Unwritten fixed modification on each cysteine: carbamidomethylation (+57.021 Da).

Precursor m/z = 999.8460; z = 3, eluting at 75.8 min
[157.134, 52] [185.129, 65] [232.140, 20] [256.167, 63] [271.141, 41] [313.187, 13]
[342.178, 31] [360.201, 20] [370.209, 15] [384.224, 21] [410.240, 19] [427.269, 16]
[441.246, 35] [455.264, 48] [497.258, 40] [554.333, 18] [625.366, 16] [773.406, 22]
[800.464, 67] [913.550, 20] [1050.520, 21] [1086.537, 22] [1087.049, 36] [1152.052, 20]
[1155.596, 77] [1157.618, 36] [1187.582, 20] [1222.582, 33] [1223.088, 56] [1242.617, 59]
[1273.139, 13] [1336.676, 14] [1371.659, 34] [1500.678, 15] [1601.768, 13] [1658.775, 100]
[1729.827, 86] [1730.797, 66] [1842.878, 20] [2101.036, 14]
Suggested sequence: ALAAGAVAAMAGSLLAGTEESPGEVYLHQGR - 99%
Theoretical neutral mass: 2996.5026 Da | Mass error: +4.5 ppm | Share of listed intensity explained: 68% | Backbone bonds with an ion: 17 of 30 | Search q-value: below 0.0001 | From protein: Inosine-5'-monophosphate dehydrogenase (guaB, Q577G1) | Position in protein: 358-388 | Measured neutral mass: 2996.516 Da
Ions assigned:
- a2, 157.134
- b2, 185.129
- y2, 232.140
- b3, 256.167
- internal AAGA, 271.141
- internal LAAG, 313.187
- y3, 360.201
- b5, 384.224
- a6, 427.269
- b6, 455.264
- y4, 497.258
- b7, 554.333
- b8, 625.366
- y6, 773.406
- y20++, 1050.520
- b14, 1155.596
- y24++, 1222.582
- y24++ iso1, 1223.088
- y11, 1242.617
- y12, 1371.659
- y14, 1601.768
- y15, 1658.775
- y16, 1729.827
- y17, 1842.878

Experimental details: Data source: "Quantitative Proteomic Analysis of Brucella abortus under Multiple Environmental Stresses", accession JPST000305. Sample species: Brucella abortus. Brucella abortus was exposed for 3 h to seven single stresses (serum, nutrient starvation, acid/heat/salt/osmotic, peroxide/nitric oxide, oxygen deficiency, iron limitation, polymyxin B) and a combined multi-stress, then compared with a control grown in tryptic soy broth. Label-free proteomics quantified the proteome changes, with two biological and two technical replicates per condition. Experimental condition: strain: 104-M; material: cells. The peptides come from proteins digested with trypsin. Recorded on Q Exactive.